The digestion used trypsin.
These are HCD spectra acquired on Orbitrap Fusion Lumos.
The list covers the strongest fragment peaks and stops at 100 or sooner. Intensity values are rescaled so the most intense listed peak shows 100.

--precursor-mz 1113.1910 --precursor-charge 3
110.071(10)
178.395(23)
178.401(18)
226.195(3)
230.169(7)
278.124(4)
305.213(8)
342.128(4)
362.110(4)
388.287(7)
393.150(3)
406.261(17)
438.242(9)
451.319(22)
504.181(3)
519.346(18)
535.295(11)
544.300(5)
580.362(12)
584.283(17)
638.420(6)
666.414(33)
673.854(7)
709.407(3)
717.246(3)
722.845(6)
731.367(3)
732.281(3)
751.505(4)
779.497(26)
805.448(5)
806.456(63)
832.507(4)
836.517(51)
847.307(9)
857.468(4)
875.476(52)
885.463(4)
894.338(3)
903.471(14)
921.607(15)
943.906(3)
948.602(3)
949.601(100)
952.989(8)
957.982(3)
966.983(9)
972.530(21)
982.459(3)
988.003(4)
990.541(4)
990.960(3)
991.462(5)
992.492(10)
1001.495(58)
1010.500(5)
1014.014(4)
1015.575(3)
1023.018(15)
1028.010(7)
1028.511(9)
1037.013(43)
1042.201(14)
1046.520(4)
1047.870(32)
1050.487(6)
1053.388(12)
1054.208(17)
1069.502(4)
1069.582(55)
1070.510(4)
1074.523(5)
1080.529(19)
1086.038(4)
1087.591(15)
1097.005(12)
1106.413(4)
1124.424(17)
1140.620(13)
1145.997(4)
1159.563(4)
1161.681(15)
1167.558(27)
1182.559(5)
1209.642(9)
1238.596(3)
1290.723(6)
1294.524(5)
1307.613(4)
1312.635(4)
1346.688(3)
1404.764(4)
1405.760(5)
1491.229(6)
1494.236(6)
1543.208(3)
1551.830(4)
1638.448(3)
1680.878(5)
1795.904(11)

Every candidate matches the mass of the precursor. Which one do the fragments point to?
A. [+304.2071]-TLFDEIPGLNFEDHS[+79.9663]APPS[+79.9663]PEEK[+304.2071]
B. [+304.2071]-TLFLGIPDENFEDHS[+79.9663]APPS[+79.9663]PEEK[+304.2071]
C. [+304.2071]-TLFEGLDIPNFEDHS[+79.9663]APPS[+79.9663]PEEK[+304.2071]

The peptide is [+304.2071]-TLFLGIPDENFEDHS[+79.9663]APPS[+79.9663]PEEK[+304.2071] (B). Matched b and y fragment ions: 18 for A, 22 for B and 18 for C.

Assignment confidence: very high, 99%
Peak labels:
mz,ion
949.601,b6
806.456,y4
1001.495,b15-H3PO4^2
1069.582,y7-H3PO4
875.476,y5-H3PO4
836.517,b5
1037.013,b16-H3PO4^2
666.414,b3
1167.558,y7
779.497,b4
451.319,y1
972.530,y6-H3PO4
1080.529,parent-H3PO4^3
519.346,b2
584.283,y7^2
406.261,b1
1161.681,b8
921.607,a6
1140.620,y8-H3PO4
580.362,y2
535.295,y7-H3PO4^2
1795.904,b13
110.071,imm. H
438.242,y5-H3PO4^2
966.983,b14^2
305.213,whole tag
638.420,a3
722.845,y10-H3PO4^2
1290.723,b9
1050.487,b15^2
1680.878,b12
1405.760,b10 isotope
1145.997,y17-H3PO4^2
362.110,int. PPS[+79.9663]
1307.613,y9-H3PO4
1070.510,y6
1404.764,b10
1551.830,b11
342.128,int. PDE
751.505,a4
717.246,int. PPS[+79.9663]PEE
1238.596,y8
709.407,y3
732.281,int. PDENFE
957.982,b14-H2O^2